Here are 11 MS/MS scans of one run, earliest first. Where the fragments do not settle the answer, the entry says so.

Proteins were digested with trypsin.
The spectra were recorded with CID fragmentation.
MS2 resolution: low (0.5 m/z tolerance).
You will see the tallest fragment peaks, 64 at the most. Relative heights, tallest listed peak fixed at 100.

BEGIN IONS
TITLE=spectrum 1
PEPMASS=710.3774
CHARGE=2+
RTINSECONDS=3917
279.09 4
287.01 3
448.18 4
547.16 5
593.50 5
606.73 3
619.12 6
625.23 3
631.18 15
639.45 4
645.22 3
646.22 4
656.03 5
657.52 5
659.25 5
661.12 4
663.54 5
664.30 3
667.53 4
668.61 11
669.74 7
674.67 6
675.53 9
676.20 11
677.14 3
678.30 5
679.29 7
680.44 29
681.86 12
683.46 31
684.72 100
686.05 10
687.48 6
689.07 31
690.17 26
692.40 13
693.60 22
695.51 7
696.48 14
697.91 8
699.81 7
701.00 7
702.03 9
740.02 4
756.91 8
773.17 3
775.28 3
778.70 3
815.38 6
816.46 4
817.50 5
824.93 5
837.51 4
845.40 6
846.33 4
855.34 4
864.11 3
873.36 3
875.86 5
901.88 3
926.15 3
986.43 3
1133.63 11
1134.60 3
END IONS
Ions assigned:
- 448.18: y4
- 646.22: y6 +VV
- 986.43: y9 +LNI
- 1133.63: y10 +F
- 631.18: y11^2+ +Q
- 287.01: b2 +[+57.0215]-TQ
- 1134.60: y10 isotope
Match: [+57.0215]-TQFLNIVVDDAK
Posterior probability: 40%
Alternative assignments: another sequence or form (prob. 60%)

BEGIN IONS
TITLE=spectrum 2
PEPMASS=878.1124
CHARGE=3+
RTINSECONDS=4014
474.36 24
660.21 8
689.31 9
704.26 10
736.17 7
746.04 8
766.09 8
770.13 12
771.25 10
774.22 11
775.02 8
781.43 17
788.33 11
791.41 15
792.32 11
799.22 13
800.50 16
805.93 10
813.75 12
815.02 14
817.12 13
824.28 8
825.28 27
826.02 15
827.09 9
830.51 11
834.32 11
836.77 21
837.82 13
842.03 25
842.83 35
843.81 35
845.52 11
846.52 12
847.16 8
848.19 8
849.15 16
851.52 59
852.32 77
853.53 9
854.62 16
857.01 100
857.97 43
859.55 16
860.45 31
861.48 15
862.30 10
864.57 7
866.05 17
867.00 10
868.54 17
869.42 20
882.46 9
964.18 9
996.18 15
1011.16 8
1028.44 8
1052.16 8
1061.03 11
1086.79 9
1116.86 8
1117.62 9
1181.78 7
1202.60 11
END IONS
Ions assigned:
- 834.32: y7
- 474.36: y8^2+ +L
- 660.21: y11^2+ +QED
- 781.43: y13^2+ +EL
- 825.28: y14^2+ +S
- 996.18: y17^2+ +TQI
- 842.83: b14^2+
- 964.18: b16^2+ +LE
- 852.32: b7-H2O
Match: IRELETQISELQEDLESERASR selected as M+1
Posterior probability: 70%
Alternative assignments: another sequence or form (prob. 30%)

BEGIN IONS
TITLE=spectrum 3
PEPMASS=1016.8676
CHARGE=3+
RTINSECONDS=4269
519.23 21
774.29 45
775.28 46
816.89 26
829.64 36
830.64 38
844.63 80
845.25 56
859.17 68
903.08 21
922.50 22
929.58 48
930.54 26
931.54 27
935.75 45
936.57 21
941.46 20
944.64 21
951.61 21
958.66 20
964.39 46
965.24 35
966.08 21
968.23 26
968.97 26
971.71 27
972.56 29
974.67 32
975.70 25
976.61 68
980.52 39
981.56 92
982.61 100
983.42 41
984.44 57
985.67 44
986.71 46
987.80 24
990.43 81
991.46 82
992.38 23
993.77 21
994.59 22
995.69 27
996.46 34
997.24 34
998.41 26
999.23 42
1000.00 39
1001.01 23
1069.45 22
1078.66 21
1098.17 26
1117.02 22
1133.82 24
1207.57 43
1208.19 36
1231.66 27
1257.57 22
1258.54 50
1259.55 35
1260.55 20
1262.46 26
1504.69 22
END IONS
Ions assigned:
- 991.46: y9
- 1078.66: y10 +S
- 1262.46: y12 +AL
- 1069.45: y21^2+
- 775.28: y23^3+ +NA
- 982.61: b10
- 816.89: b16^2+
- 929.58: b19^2+ +PGA
- 968.23: b29^3+
- 922.50: y28^3+ or b28^3+
- 983.42: b10 isotope
- 992.38: y9 isotope
Match: [+57.0215]-KVADALANAAGHLDDLPGALSALSDLHAHK
Posterior probability: 15%
Alternative assignments: KVADALANAAGH[+57.0215]LDDLPGALSALSDLHAHK (prob. 10%); another sequence or form (prob. 75%)

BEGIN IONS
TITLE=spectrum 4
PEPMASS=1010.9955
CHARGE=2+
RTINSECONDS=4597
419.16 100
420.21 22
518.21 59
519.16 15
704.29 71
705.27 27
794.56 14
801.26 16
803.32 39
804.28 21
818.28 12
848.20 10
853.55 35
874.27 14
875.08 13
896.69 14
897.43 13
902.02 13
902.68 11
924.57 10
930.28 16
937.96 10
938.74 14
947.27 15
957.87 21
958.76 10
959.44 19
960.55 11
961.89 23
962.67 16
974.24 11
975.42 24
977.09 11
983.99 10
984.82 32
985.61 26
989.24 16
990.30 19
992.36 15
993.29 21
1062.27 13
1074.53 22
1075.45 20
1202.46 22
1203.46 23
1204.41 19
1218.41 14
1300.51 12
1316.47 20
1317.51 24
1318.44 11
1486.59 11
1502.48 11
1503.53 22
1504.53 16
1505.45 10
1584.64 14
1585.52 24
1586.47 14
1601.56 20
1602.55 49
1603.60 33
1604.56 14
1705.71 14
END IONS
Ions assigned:
- 419.16: y3 +PFR
- 518.21: y4 +V
- 704.29: y5 +W
- 803.32: y6 +V
- 959.44: y8 +GV
- 1074.53: y9 +N[+0.9840]
- 1203.46: y10 +E
- 1316.47: y11 +I
- 1705.71: y14 +PYE
- 853.55: y14^2+
- 818.28: b7
- 947.27: b8 +E
- 1062.27: b9 +N[+0.9840]
- 1218.41: b11 +GV
- 1317.51: b12 +V
- 1503.53: b13 +W
- 1602.55: b14 +V
- 801.26: b7-NH3
- 930.28: b8-NH3
- 1300.51: b12-NH3
- 1486.59: b13-NH3
- 1584.64: b14-H2O
- 420.21: y3 isotope
- 519.16: y4 isotope
- 804.28: y6 isotope
- 960.55: y8 isotope
- 1204.41: y10 isotope
- 1318.44: b12 isotope
- 1504.53: b13 isotope
- 1603.60: b14 isotope
Match: NNSPYEIEN[+0.9840]GVVWVPFR
Posterior probability: 98%
Modified residues: deamidation on N9 | Mass error: +3.7 ppm | Explained intensity: 58%

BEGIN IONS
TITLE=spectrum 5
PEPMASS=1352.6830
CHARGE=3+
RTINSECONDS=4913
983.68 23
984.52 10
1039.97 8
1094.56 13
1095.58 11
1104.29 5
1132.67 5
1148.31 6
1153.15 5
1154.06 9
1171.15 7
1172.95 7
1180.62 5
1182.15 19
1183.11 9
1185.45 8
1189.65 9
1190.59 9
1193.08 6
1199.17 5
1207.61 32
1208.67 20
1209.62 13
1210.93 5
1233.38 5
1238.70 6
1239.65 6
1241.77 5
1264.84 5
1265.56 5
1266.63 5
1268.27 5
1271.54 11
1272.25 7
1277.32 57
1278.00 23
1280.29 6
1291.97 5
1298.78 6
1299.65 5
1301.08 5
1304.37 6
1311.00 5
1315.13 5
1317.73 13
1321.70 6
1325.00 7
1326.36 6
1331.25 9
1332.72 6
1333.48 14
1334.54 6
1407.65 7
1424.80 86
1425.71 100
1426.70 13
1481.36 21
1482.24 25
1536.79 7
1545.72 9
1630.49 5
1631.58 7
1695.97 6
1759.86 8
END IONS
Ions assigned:
- 1425.71: y11
- 983.68: y16^2+
- 1332.72: y23^2+
- 1424.80: y25^2+ +PS
- 1481.36: y26^2+ +L
- 1759.86: y31^2+
- 1277.32: y34^3+ +PTL
- 1094.56: b21^2+
- 1407.65: y11-H2O
- 1545.72: y27^2+ or b29^2+
- 1426.70: y11 isotope
Match: IIPTLEEGLQ[+0.9840]LPSPTATSQLPLKSDAVEC[+57.0215]LN[+0.9840]YQHYK
Posterior probability: 25%
Alternative assignments: IIPTLEEGLQ[+0.9840]LPSPTATSQLPLKSDAVEC[+57.0215]LNYQ[+0.9840]HYK (prob. 20%); IIPTLEEGLQLPSPTATSQ[+0.9840]LPLKSDAVEC[+57.0215]LN[+0.9840]YQHYK (prob. 15%); IIPTLEEGLQLPSPTATSQ[+0.9840]LPLKSDAVEC[+57.0215]LNYQ[+0.9840]HYK (prob. 10%); another sequence or form (prob. 30%)

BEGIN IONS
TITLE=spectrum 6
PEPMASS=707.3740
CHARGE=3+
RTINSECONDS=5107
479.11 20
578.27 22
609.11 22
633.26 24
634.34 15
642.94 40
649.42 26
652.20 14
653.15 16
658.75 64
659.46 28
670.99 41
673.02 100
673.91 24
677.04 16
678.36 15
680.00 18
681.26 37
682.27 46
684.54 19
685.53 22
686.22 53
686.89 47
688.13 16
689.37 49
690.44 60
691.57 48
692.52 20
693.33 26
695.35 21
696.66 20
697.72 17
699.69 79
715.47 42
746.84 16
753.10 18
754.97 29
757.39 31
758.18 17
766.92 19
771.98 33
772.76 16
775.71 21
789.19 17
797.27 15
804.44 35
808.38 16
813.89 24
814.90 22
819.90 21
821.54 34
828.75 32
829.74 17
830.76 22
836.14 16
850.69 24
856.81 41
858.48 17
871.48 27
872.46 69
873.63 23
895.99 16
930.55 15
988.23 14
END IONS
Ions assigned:
- 479.11: y4
- 578.27: y5 +V
- 804.44: y7 +LL
- 680.00: y12^2+
- 633.26: b5
- 715.47: b12^2+
- 771.98: b13^2+ +L
- 821.54: b14^2+ +V
- 658.75: b11^2+ or y17^3+
- 930.55: y16^2+ or b16^2+
Match: M[+15.9949]LQEDELRDAVLLVFANK
Posterior probability: 40%
Alternative assignments: M[+15.9949]LAED[+57.0215]ELRDAVLLVFANK (prob. 10%); [+57.0215]-M[+15.9949]LAEDELRDAVLLVFANK (prob. 10%); M[+15.9949]LAEDE[+57.0215]LRDAVLLVFANK (prob. 5%); another sequence or form (prob. 35%)

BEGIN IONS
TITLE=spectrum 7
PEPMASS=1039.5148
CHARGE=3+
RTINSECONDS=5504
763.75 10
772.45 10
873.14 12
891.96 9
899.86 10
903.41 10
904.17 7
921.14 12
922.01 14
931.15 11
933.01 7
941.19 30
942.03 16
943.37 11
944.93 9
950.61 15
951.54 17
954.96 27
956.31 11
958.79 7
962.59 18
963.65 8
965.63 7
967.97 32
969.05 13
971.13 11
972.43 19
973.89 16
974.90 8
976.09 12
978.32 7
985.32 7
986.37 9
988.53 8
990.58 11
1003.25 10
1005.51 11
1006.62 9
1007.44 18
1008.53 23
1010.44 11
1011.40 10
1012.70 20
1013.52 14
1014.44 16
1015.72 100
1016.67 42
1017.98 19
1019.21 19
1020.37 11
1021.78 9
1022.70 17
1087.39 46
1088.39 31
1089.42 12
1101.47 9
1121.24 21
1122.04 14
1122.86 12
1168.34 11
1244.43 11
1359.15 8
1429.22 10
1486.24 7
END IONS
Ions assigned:
- 1101.47: y11
- 1015.72: y19^2+
- 988.53: b9
- 1087.39: b10 +V
- 1008.53: b18^2+
- 1429.22: b27^2+
- 772.45: y8 or b7
- 1088.39: b10 isotope
Match: [+57.0215]-KEAVGDDESVPENVLNFDDLTADALAALK
Posterior probability: 25%
Alternative assignments: another sequence or form (prob. 75%)

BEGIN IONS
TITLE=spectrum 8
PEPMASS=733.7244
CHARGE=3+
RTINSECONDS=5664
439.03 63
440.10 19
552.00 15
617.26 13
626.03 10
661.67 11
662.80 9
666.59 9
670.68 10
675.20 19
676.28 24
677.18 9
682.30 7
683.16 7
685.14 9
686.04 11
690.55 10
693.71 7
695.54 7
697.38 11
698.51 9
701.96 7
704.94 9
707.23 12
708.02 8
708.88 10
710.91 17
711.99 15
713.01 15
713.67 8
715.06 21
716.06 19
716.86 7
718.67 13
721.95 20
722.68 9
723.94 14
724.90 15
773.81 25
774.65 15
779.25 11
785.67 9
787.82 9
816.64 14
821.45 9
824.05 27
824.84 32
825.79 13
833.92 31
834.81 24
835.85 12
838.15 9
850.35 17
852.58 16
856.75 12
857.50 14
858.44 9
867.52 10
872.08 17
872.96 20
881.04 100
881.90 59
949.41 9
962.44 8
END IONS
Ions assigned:
- 439.03: y3 +YEK
- 779.25: y6 +NLL
- 850.35: y7 +A
- 949.41: y8 +V
- 675.20: b11^2+
- 710.91: b12^2+ +A
- 824.84: b14^2+ +NL
- 881.04: b15^2+ +L
- 962.44: b16^2+ +Y
- 701.96: b12-H2O^2+
- 440.10: y3 isotope
Match: [+57.0215]-QIKPYTLMSMVANLLYEK
Posterior probability: 15%
Alternative assignments: QIKPYTLMSM[+57.0215]VANLLYEK (prob. 10%); QIKPYTLM[+57.0215]SMVANLLYEK (prob. 5%); another sequence or form (prob. 70%)

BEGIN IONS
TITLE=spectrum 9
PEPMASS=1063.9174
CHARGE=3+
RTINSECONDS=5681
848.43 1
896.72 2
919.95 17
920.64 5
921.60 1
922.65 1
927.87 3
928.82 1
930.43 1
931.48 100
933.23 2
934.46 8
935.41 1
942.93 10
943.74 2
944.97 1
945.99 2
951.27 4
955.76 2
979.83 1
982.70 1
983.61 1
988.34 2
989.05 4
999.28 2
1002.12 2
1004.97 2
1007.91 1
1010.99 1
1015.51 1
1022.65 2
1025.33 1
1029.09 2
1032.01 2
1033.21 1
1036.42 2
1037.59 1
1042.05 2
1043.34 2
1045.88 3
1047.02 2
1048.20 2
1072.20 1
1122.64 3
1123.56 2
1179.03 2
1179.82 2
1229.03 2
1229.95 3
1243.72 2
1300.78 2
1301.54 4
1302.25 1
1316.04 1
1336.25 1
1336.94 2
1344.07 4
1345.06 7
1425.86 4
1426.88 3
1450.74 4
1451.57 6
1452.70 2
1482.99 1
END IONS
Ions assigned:
- 1122.64: y21^2+
- 1425.86: y26^2+
Match: LLLYSNQ[+0.9840]LTSVDSGLLSNLGALTELRLER
Posterior probability: 35%
Alternative assignments: LLLYSNQLTSVDSGLLSN[+0.9840]LGALTELRLER (prob. 25%); LLLYSN[+0.9840]QLTSVDSGLLSNLGALTELRLER (prob. 15%); another sequence or form (prob. 25%)

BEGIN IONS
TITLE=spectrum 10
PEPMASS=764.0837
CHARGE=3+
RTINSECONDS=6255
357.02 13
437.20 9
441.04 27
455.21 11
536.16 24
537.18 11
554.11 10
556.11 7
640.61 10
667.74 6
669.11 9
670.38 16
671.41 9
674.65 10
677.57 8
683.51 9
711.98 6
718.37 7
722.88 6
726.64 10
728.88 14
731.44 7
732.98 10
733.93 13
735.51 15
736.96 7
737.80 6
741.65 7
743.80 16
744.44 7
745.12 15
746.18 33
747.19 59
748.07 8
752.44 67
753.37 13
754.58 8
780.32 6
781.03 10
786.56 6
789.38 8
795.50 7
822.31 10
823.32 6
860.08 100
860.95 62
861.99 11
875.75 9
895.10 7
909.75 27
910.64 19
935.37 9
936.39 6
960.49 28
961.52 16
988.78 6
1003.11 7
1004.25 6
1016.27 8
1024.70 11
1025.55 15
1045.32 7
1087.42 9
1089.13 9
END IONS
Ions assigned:
- 722.88: y12^2+
- 860.08: y14^2+ +C[+57.0215]N
- 909.75: y15^2+ +V
- 960.49: y16^2+ +T
- 640.61: y16^3+
- 1024.70: y17^2+ +E
- 683.51: y17^3+
- 455.21: b4-H2O
- 670.38: b12-H2O^2+
Match: ELETVC[+57.0215]NDVLALLD[+57.0215]KFLIK
Posterior probability: 15%
Alternative assignments: ELETVC[+57.0215]NDVLALLDK[+57.0215]FLIK (prob. 10%); ELETVC[+57.0215]ND[+57.0215]VLALLDKFLIK (prob. 10%); another sequence or form (prob. 65%)

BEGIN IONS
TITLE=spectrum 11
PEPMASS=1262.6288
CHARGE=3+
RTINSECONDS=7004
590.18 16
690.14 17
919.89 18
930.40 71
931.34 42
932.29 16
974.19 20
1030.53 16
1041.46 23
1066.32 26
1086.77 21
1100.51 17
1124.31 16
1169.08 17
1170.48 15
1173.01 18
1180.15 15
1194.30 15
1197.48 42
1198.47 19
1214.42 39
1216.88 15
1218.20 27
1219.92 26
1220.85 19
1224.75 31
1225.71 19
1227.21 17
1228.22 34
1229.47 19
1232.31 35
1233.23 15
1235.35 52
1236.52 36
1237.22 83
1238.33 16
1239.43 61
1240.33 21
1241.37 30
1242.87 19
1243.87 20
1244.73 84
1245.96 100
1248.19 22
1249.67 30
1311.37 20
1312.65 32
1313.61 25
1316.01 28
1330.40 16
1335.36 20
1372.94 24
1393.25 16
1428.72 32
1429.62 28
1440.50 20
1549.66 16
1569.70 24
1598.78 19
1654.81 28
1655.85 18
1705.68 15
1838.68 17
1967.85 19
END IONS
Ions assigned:
- 590.18: y6
- 930.40: y10
- 1100.51: y12 +AV
- 1197.48: y13 +P
- 1312.65: y14 +D
- 1440.50: y15 +Q
- 1569.70: y16 +E
- 974.19: y19^2+ +ETF
- 1030.53: y20^2+ +L
- 1066.32: y21^2+ +A
- 1243.87: y24^2+ +LN[+0.9840]Q
- 1372.94: y26^2+ +EE
- 1041.46: b10
- 1170.48: b11 +E
- 1237.22: b22^2+
- 1428.72: b26^2+
- 1549.66: b29^2+ +GAI
- 1598.78: b30^2+ +V
- 1705.68: b32^2+ +LT
- 931.34: y10 isotope
- 1198.47: y13 isotope
- 1313.61: y14 isotope
Match: ALNALC[+57.0215]N[+0.9840]GLIEELN[+0.9840]QALETFEQDPAVGAIVLTGGDK
Posterior probability: 35%
Alternative assignments: ALNALC[+57.0215]N[+0.9840]GLIEELNQ[+0.9840]ALETFEQDPAVGAIVLTGGDK (prob. 20%); ALNALC[+57.0215]N[+0.9840]GLIEELNQALETFEQ[+0.9840]DPAVGAIVLTGGDK (prob. 15%); ALN[+0.9840]ALC[+57.0215]NGLIEELN[+0.9840]QALETFEQDPAVGAIVLTGGDK (prob. 5%); another sequence or form (prob. 25%)